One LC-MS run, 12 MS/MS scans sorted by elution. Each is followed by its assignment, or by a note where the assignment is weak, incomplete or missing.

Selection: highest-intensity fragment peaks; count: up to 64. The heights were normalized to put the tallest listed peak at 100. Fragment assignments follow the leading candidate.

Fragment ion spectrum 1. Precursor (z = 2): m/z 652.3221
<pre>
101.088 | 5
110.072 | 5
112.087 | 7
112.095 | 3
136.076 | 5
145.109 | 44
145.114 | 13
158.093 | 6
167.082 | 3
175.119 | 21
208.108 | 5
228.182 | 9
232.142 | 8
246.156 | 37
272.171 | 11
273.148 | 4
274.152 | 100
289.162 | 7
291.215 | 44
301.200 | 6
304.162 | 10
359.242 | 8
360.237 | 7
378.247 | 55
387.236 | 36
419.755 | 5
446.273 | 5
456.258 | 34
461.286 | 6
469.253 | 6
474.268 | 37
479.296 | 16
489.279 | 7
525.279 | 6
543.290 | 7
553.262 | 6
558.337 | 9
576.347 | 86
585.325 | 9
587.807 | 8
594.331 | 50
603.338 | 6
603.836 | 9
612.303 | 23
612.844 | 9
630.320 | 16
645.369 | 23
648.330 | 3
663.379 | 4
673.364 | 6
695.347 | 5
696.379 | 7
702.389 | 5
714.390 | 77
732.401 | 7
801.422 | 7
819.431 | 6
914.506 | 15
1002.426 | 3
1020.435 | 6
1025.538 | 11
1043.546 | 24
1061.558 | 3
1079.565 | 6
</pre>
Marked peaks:
m/z 145.109: cleaved tag
m/z 246.156: a1
m/z 274.152: b1
m/z 291.215: y1
m/z 359.242: a2
m/z 360.237: y2-H2O
m/z 378.247: y2
m/z 387.236: b2
m/z 446.273: a3
m/z 456.258: b3-H2O
m/z 461.286: y3-H2O
m/z 474.268: b3
m/z 479.296: y3
m/z 543.290: b4-H2O
m/z 558.337: y4-H2O
m/z 576.347: y4
m/z 603.338: parent-H3PO4^2
m/z 603.836: parent-H3PO4^2 13C
m/z 630.320: b5-H3PO4
m/z 645.369: y5-H3PO4
m/z 732.401: y6-H3PO4
m/z 819.431: y7-H3PO4
Candidate: [+144.1021]-EISSS[+79.9663]PTSK[+144.1021]
Match confidence: tentative
Lower-ranked matches: [+144.1021]-EISS[+79.9663]SPTSK[+144.1021], tentative

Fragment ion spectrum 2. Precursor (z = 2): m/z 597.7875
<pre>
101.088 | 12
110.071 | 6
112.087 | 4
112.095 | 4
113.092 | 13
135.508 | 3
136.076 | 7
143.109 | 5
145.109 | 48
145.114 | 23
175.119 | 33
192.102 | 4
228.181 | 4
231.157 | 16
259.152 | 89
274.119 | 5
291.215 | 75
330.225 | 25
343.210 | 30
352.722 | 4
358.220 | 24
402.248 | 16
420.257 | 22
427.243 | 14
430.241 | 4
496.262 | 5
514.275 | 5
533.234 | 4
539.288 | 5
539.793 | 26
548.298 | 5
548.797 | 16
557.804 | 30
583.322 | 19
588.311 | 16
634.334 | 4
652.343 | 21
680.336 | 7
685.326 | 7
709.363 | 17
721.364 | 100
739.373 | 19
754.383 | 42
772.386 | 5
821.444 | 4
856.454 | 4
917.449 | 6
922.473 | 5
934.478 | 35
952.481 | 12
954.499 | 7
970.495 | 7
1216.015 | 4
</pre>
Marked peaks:
m/z 136.076: imm Y
m/z 145.109: cleaved tag
m/z 231.157: a1
m/z 259.152: b1
m/z 291.215: y1
m/z 330.225: a2
m/z 358.220: b2
m/z 402.248: y2-H2O
m/z 420.257: y2
m/z 427.243: b3-H2O
m/z 514.275: b4-H3PO4
m/z 548.797: parent-H3PO4^2
m/z 583.322: y3
m/z 652.343: y4-H3PO4
m/z 739.373: y5-H3PO4
Candidate: [+144.1021]-NVSS[+79.9663]YEK[+144.1021]
Match confidence: tentative
Lower-ranked matches: [+144.1021]-NVS[+79.9663]SYEK[+144.1021], doubtful

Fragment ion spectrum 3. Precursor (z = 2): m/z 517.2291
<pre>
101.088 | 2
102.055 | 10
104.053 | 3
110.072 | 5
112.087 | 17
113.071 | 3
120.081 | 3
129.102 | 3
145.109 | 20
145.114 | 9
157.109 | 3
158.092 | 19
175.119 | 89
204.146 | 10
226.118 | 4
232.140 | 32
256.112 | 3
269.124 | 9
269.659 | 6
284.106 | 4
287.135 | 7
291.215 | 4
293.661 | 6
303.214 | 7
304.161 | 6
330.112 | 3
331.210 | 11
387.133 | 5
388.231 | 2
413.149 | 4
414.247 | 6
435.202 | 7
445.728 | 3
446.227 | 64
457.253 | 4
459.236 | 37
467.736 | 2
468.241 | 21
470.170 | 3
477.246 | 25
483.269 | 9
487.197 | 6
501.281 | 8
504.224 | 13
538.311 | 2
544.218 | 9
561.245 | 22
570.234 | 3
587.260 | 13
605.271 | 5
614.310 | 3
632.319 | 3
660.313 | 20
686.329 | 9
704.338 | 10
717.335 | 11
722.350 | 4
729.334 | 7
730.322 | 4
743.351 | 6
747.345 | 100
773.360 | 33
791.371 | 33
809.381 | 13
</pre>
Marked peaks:
m/z 102.055: imm E
m/z 104.053: imm M
m/z 112.087: imm R-NH3
m/z 145.109: cleaved tag
m/z 157.109: y1-H2O
m/z 158.092: y1-NH3
m/z 175.119: y1
m/z 204.146: a1
m/z 232.140: b1
m/z 287.135: y2-NH3
m/z 303.214: a2
m/z 304.161: y2
m/z 331.210: b2
m/z 414.247: b3-H2O
m/z 435.202: y3
m/z 468.241: parent-H3PO4^2
m/z 501.281: b4-H3PO4
m/z 504.224: y4-H3PO4
m/z 605.271: y5-H3PO4
m/z 632.319: b5-H3PO4
m/z 704.338: y6-H3PO4
Candidate: [+144.1021]-SVTS[+79.9663]MER
Match confidence: fairly confident
Lower-ranked matches: [+144.1021]-SVT[+79.9663]SMER, doubtful
Formula: C35[13C]3H69N11[15N]O17PS | Precursor mass error: +0.3 ppm | Intensity explained: 37% | Cleavages seen: 5 of 6 | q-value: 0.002 | Residues the ladder does not order: T3-S4

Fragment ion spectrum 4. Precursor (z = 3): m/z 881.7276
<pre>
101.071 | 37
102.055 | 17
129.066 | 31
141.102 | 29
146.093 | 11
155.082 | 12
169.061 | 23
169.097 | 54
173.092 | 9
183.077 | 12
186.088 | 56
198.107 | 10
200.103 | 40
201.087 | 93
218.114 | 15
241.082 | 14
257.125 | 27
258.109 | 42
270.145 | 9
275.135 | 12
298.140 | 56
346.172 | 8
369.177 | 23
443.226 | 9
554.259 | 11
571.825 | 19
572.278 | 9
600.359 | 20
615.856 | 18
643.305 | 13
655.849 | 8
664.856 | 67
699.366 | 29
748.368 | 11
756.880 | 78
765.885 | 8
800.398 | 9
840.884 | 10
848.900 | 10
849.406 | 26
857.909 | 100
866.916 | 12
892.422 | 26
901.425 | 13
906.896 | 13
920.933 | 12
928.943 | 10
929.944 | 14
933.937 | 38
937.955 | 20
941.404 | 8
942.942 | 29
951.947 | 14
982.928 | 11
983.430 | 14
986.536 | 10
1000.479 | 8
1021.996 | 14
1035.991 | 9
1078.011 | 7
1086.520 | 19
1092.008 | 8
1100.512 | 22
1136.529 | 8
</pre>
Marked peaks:
m/z 101.071: imm Q
m/z 102.055: imm E
m/z 129.066: int. AG
m/z 141.102: int. PA-CO
m/z 169.097: int. PA
m/z 186.088: int. GQ
m/z 200.103: y2-H2O
m/z 201.087: y2-NH3
m/z 218.114: y2
m/z 257.125: y3-H2O
m/z 258.109: y3-NH3
m/z 270.145: int. TPA
m/z 275.135: y3
m/z 298.140: int. PAE
m/z 346.172: y4
m/z 369.177: int. PAEA
m/z 554.259: int. PAEAGQ
m/z 571.825: b9^2
m/z 600.359: b4
m/z 643.305: y7
m/z 655.849: b11-H2O^2
m/z 664.856: b11^2
m/z 699.366: b12-H3PO4^2
m/z 756.880: b13-H3PO4^2
m/z 800.398: b14-H3PO4^2
m/z 857.909: b15-H3PO4^2
m/z 901.425: b16-H3PO4^2
m/z 906.896: b15^2
m/z 941.404: b16-H2O^2
m/z 951.947: b17-H3PO4^2
m/z 986.536: b8
m/z 1000.479: b18-H3PO4^2
m/z 1035.991: b19-H3PO4^2
m/z 1100.512: b20-H3PO4^2
Candidate: [+144.1021]-RVAEGTVERADS[+79.9663]DSDSTPAEAGQA
Match confidence: fairly confident
Formula: C99[13C]3H168N32[15N]O47P | Precursor mass error: +1.2 ppm | Intensity explained: 70% | Cleavages seen: 9 of 23 | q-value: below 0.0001 | Residues the ladder does not order: R1-E4, G5-E8, A10-D11, S12-D15, S16-T17, P18-E20, Q23-A24

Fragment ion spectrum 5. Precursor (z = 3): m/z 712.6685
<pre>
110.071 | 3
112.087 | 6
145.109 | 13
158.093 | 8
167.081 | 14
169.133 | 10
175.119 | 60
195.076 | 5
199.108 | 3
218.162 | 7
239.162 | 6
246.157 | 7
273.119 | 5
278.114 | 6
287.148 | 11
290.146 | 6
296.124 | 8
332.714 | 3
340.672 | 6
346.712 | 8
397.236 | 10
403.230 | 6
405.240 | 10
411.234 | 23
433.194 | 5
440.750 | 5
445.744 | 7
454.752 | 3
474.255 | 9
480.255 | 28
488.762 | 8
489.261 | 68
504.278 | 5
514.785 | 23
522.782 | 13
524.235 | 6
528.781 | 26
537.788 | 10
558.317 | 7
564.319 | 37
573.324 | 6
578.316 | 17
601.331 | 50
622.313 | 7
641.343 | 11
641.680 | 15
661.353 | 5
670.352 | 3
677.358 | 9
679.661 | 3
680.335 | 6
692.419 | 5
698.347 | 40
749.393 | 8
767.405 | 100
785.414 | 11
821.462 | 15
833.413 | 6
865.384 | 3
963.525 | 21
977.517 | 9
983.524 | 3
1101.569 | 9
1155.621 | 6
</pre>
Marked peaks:
m/z 112.087: imm R-NH3
m/z 145.109: cleaved tag
m/z 158.093: y1-NH3
m/z 175.119: y1
m/z 199.108: int. PT
m/z 218.162: a1
m/z 246.157: b1
m/z 273.119: y2-NH3
m/z 290.146: y2
m/z 346.712: b4^2
m/z 403.230: y3
m/z 411.234: b5^2
m/z 433.194: y7^2
m/z 445.744: b6-H2O^2
m/z 454.752: b6^2
m/z 489.261: b7-H3PO4^2
m/z 504.278: y4
m/z 537.788: b8-H3PO4^2
m/z 601.331: y5
m/z 670.352: y6-H3PO4
m/z 692.419: b4
m/z 767.405: y7-H3PO4
m/z 821.462: b5
m/z 865.384: y7
m/z 963.525: y9-H3PO4
m/z 977.517: b7-H3PO4
Candidate: [+144.1021]-TSSK[+144.1021]ESS[+79.9663]PVPS[+79.9663]PTLDR
Match confidence: leaning
Lower-ranked matches: [+144.1021]-TSSK[+144.1021]ES[+79.9663]SPVPS[+79.9663]PTLDR, doubtful

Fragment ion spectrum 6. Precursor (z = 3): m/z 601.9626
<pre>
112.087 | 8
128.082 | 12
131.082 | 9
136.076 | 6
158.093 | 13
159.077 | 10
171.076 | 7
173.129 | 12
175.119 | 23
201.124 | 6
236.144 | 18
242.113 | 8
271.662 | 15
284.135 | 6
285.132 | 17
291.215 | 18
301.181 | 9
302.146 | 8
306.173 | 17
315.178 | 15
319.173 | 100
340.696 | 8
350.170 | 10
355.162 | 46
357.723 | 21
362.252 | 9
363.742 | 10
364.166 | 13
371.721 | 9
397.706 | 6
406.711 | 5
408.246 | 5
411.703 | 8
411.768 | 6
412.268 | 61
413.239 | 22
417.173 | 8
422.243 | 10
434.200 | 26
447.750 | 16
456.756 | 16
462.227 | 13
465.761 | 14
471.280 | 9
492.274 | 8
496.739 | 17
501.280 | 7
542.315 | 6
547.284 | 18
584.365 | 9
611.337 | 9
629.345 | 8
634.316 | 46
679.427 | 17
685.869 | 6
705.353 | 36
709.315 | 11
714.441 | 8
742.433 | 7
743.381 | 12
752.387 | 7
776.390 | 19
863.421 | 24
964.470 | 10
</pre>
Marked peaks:
m/z 112.087: imm R-NH3
m/z 131.082: int. AS-CO
m/z 158.093: y1-NH3
m/z 159.077: int. AS
m/z 173.129: int. SL-CO
m/z 175.119: y1
m/z 201.124: int. SL
m/z 236.144: b3-H3PO4^2
m/z 271.662: b4-H3PO4^2
m/z 285.132: b3^2
m/z 302.146: y3-NH3
m/z 315.178: b5-H3PO4^2
m/z 319.173: y3
m/z 355.162: b5-H2O^2
m/z 364.166: b5^2
m/z 371.721: b6-H3PO4^2
m/z 411.703: b6-H2O^2
m/z 417.173: y4-NH3
m/z 422.243: b7-H3PO4^2
m/z 434.200: y4
m/z 462.227: b7-H2O^2
m/z 465.761: b8-H3PO4^2
m/z 471.280: b3-H3PO4
m/z 501.280: b9-H3PO4^2
m/z 542.315: b4-H3PO4
m/z 547.284: y5
m/z 629.345: b5-H3PO4
m/z 634.316: y6
m/z 705.353: y7
m/z 709.315: b5-H2O
m/z 742.433: b6-H3PO4
m/z 776.390: y8
m/z 863.421: y9
m/z 964.470: y10
Candidate: [+144.1021]-S[+79.9663]RTASLTSAASIDGSR
Match confidence: tentative
Lower-ranked matches: [+144.1021]-SRT[+79.9663]ASLTSAASIDGSR, tentative

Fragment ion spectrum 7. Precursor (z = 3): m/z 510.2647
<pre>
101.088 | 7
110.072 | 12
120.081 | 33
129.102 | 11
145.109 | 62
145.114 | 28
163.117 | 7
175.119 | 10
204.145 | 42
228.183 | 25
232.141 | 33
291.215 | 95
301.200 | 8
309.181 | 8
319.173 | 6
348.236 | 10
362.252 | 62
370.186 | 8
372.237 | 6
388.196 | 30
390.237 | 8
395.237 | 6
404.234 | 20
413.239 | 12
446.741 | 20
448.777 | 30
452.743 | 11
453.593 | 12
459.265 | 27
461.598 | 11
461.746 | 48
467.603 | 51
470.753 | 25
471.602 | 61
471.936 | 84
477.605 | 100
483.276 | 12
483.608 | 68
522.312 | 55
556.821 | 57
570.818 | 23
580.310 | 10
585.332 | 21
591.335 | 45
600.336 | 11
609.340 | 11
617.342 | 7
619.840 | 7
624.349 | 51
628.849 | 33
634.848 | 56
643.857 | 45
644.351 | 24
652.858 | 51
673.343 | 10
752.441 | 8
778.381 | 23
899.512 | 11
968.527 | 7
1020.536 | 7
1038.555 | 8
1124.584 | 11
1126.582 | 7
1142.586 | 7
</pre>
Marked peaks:
m/z 120.081: imm F
m/z 145.109: cleaved tag
m/z 204.145: a1
m/z 232.141: b1
m/z 291.215: y1
m/z 319.173: b2
m/z 362.252: y2
m/z 388.196: b3-H3PO4
m/z 404.234: b5-H3PO4^2
m/z 448.777: y5^2
m/z 461.746: b6-H3PO4^2
m/z 477.605: parent-H3PO4^3
m/z 522.312: y6^2
m/z 556.821: y7-H3PO4^2
m/z 600.336: y8-H3PO4^2
m/z 624.349: y4
Candidate: [+144.1021]-SSS[+79.9663]FK[+144.1021]DFAK[+144.1021]
Match confidence: fairly confident
Formula: C58[13C]9H106N14[15N]3O21P | Precursor mass error: +1.5 ppm | Intensity explained: 43% | Cleavages seen: 7 of 8 | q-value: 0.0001 | Residues the ladder does not order: D6-F7

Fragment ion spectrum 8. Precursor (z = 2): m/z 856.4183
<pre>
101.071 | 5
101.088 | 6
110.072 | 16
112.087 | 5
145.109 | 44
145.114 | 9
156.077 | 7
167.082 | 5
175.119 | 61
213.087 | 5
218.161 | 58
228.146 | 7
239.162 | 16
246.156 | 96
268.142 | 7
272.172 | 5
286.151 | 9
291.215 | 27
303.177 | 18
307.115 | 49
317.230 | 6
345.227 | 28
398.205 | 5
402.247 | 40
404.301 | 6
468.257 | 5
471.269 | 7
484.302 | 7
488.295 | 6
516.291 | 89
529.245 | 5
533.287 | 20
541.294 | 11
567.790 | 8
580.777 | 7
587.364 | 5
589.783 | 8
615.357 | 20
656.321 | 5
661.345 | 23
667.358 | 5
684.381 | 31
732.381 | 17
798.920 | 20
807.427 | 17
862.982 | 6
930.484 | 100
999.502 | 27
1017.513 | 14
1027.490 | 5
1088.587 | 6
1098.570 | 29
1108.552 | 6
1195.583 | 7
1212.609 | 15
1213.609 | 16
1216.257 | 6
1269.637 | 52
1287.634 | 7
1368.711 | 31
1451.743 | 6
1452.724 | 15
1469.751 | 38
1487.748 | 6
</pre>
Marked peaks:
m/z 101.071: imm Q
m/z 112.087: imm R-NH3
m/z 145.109: cleaved tag
m/z 175.119: y1
m/z 218.161: a1
m/z 246.156: b1
m/z 286.151: y2-NH3
m/z 303.177: y2
m/z 317.230: a2
m/z 345.227: b2
m/z 398.205: int. PTAQ
m/z 402.247: b3
m/z 488.295: a4
m/z 516.291: b4
m/z 529.245: int. PTAQM
m/z 533.287: y4
m/z 587.364: a5
m/z 615.357: b5
m/z 661.345: y5
m/z 684.381: b6-H3PO4
m/z 732.381: y6
m/z 807.427: parent-H3PO4^2
m/z 930.484: y8
m/z 999.502: y9-H3PO4
m/z 1098.570: y10-H3PO4
m/z 1212.609: b11-H3PO4
m/z 1213.609: b11-H3PO4 13C
m/z 1269.637: y12-H3PO4
m/z 1368.711: y13-H3PO4
Candidate: [+144.1021]-TVGNVS[+79.9663]PTAQMVQR
Match confidence: confident
Formula: C65[13C]3H119N21[15N]O25PS | Precursor mass error: -1.5 ppm | Intensity explained: 70% | Cleavages seen: 11 of 13 | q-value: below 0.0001 | Residues the ladder does not order: P7-T8, M11-V12

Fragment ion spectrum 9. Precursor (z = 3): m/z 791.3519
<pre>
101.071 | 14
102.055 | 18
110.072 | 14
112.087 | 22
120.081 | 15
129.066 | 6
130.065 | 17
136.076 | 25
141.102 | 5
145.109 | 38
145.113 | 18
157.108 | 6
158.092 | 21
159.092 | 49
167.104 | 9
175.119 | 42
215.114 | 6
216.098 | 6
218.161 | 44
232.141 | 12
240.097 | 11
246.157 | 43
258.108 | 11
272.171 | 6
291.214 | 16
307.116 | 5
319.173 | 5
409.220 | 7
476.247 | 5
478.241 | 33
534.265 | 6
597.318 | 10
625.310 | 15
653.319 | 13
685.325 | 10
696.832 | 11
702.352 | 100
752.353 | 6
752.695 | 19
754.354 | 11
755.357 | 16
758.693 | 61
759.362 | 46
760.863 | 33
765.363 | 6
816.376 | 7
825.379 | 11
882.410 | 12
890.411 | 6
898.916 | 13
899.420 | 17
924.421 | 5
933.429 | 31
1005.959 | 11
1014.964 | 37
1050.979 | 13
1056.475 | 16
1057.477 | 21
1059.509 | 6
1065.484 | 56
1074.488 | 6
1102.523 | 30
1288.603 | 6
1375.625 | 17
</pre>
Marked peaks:
m/z 101.071: imm Q
m/z 102.055: imm E
m/z 112.087: imm R-NH3
m/z 120.081: imm F
m/z 136.076: imm Y
m/z 145.109: cleaved tag
m/z 157.108: y1-H2O
m/z 158.092: y1-NH3
m/z 159.092: imm W
m/z 175.119: y1
m/z 215.114: y2-NH3
m/z 216.098: int. QS
m/z 218.161: a1
m/z 232.141: y2
m/z 240.097: int. EQ-H2O
m/z 246.157: b1
m/z 258.108: int. EQ
m/z 319.173: y3
m/z 409.220: b2
m/z 478.241: b3-H3PO4
m/z 534.265: y5
m/z 625.310: b4-H3PO4
m/z 653.319: y12^2
m/z 685.325: y7-NH3
m/z 696.832: y13^2
m/z 702.352: y7
m/z 752.353: y14-NH3^2
m/z 754.354: b5-H3PO4
m/z 758.693: parent-H3PO4^3
m/z 760.863: y14^2
m/z 816.376: y15-H2O^2
m/z 825.379: y15^2
m/z 882.410: b6-H3PO4
m/z 890.411: y16-NH3^2
m/z 898.916: y16^2
m/z 899.420: y16^2 13C
m/z 933.429: y17-H3PO4^2
m/z 1014.964: y18-H3PO4^2
m/z 1102.523: y11-NH3
m/z 1288.603: y12-NH3
m/z 1375.625: y13-NH3
Candidate: [+144.1021]-TYS[+79.9663]FEQSWSSSRPASQSGR
Match confidence: confident
Formula: C95[13C]3H147N29[15N]O37P | Precursor mass error: -0.6 ppm | Intensity explained: 72% | Cleavages seen: 12 of 18 | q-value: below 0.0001 | Residues the ladder does not order: W8-R12, P13-A14, S15-Q16

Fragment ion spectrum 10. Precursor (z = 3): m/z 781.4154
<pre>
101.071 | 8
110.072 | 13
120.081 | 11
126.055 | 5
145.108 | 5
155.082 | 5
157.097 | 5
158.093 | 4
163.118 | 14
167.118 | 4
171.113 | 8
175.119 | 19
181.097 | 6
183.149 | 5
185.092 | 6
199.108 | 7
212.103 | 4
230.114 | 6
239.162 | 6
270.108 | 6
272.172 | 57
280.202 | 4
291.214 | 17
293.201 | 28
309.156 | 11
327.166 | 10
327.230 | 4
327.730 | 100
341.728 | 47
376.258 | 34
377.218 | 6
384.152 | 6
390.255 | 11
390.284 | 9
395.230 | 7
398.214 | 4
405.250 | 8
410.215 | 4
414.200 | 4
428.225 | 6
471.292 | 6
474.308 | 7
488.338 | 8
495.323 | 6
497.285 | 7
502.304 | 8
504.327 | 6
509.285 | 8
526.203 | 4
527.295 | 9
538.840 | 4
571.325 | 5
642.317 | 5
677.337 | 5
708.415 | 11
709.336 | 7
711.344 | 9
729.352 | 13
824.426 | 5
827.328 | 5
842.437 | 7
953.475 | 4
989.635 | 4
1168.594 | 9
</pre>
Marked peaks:
m/z 101.071: imm Q
m/z 145.108: cleaved tag
m/z 158.093: y1-NH3
m/z 175.119: y1
m/z 272.172: y2
m/z 293.201: b3^2
m/z 309.156: int. PTQ-H2O
m/z 327.166: int. PTQ
m/z 341.728: b4^2
m/z 390.255: b5^2
m/z 395.230: int. PPIS
m/z 405.250: int. PPPI
m/z 414.200: int. SPTQ
m/z 428.225: y4-H3PO4
m/z 488.338: b2
m/z 495.323: b7^2
m/z 502.304: int. PPPPI
m/z 526.203: y4
m/z 527.295: y5-H3PO4
m/z 538.840: b8^2
m/z 642.317: y6-H3PO4
m/z 729.352: y7-H3PO4
m/z 827.328: y7
m/z 842.437: y8-H3PO4
m/z 989.635: b7
m/z 1168.594: y11-H3PO4
Candidate: [+144.1021]-K[+144.1021]APPPPISPTQLSDVSS[+79.9663]PR
Match confidence: fairly confident
Lower-ranked matches: [+144.1021]-K[+144.1021]APPPPISPTQLSDVS[+79.9663]SPR, doubtful
Formula: C95[13C]6H169N26[15N]2O33P | Precursor mass error: -1.8 ppm | Intensity explained: 45% | Cleavages seen: 10 of 18 | Residues the ladder does not order: K1-A2, P6-I7, P9-L12, S13-V15, S16-S17

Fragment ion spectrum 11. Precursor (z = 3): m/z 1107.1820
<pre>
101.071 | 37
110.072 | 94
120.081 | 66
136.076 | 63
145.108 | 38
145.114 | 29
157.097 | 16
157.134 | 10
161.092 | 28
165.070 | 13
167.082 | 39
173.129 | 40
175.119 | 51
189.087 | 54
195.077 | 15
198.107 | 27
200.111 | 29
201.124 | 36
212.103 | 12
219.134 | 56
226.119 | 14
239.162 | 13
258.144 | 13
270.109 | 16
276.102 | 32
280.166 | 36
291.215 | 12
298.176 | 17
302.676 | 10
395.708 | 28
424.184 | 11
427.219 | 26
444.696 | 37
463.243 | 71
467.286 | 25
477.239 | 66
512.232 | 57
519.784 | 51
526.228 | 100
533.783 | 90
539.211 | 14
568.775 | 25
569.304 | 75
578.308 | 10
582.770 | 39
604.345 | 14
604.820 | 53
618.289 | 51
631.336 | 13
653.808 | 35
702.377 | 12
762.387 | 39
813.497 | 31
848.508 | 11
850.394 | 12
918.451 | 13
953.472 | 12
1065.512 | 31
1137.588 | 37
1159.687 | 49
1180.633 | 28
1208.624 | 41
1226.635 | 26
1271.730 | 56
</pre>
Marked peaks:
m/z 101.071: imm Q
m/z 110.072: imm H
m/z 136.076: imm Y
m/z 145.108: cleaved tag
m/z 161.092: int. TS-CO
m/z 189.087: int. TS
m/z 201.124: y2-H2O
m/z 212.103: int. GPG
m/z 219.134: y2
m/z 270.109: int. GPD
m/z 276.102: int. QM[+15.9949]
m/z 280.166: int. PSL-H2O
m/z 298.176: int. PSL
m/z 302.676: b4-H3PO4^2
m/z 395.708: b6-H3PO4^2
m/z 424.184: int. PGPDG
m/z 427.219: int. PSLE
m/z 444.696: b6^2
m/z 467.286: b3-H3PO4
m/z 477.239: b7-H3PO4^2
m/z 526.228: b7^2
m/z 533.783: b8-H3PO4^2
m/z 539.211: int. PGPDGD
m/z 569.304: b9-H3PO4^2
m/z 582.770: b8^2
m/z 604.345: b4-H3PO4
m/z 604.820: b10-H3PO4^2
m/z 618.289: b9^2
m/z 653.808: b10^2
m/z 953.472: b7-H3PO4
m/z 1137.588: b9-H3PO4
m/z 1208.624: b10-H3PO4
Candidate: [+144.1021]-RPS[+79.9663]HEGYLAAPSLEGPGPDGDGQM[+15.9949]QLVTSL
Match confidence: fairly confident
Formula: C136[13C]3H220N38[15N]O51PS | Precursor mass error: -3.3 ppm | Intensity explained: 58% | Cleavages seen: 6 of 29 | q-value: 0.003 | Residues the ladder does not order: R1-G6, P11-T28, S29-L30

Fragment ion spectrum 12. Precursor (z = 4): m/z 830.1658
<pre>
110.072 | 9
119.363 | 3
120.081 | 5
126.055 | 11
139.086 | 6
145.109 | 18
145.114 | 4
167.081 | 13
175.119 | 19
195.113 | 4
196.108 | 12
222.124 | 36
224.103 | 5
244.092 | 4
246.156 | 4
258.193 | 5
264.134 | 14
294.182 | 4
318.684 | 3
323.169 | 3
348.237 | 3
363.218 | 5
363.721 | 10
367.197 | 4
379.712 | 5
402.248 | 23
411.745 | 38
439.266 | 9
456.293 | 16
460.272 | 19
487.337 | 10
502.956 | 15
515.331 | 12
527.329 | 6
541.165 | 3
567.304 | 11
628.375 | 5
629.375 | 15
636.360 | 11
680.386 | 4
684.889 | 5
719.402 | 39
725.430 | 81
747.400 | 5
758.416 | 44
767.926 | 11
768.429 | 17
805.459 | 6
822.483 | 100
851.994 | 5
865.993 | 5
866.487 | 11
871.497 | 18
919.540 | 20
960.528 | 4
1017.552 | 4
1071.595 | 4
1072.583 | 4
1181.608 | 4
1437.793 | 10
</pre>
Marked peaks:
m/z 120.081: imm F
m/z 145.109: cleaved tag
m/z 175.119: y1
m/z 195.113: int. PP
m/z 244.092: int. NE
m/z 246.156: y2
m/z 258.193: b1
m/z 294.182: int. PPV
m/z 363.218: y7^2
m/z 367.197: int. PPTA
m/z 402.248: b3
m/z 411.745: y8^2
m/z 439.266: y4-NH3
m/z 456.293: y4
m/z 460.272: y9^2
m/z 487.337: a4
m/z 515.331: b4
m/z 527.329: y5
m/z 628.375: y6
m/z 629.375: b5
m/z 684.889: b11^2
m/z 719.402: b12-H3PO4^2
m/z 725.430: y7
m/z 758.416: b6
m/z 767.926: b13-H3PO4^2
m/z 768.429: b13-H3PO4^2 13C
m/z 805.459: y8-NH3
m/z 822.483: y8
m/z 865.993: b15-H3PO4^2
m/z 871.497: b7
m/z 919.540: y9
m/z 1437.793: b12-H3PO4
Candidate: [+144.1021]-LSGINEIPRPFS[+79.9663]PPVTSNTS[+79.9663]PPPTAPLAR
Match confidence: leaning
Lower-ranked matches: [+144.1021]-LSGINEIPRPFS[+79.9663]PPVTS[+79.9663]NTSPPPTAPLAR, doubtful; [+144.1021]-LSGINEIPRPFS[+79.9663]PPVTSNT[+79.9663]SPPPTAPLAR, doubtful; [+144.1021]-LSGINEIPRPFS[+79.9663]PPVT[+79.9663]SNTSPPPTAPLAR, doubtful

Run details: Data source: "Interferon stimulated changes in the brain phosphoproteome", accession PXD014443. Species of origin: Mus musculus. Experimental condition: material: primary astrocytes; extract: singly phosphorylated peptides; fraction: 2. Digestion protease: trypsin. Analysis was carried out on Q Exactive.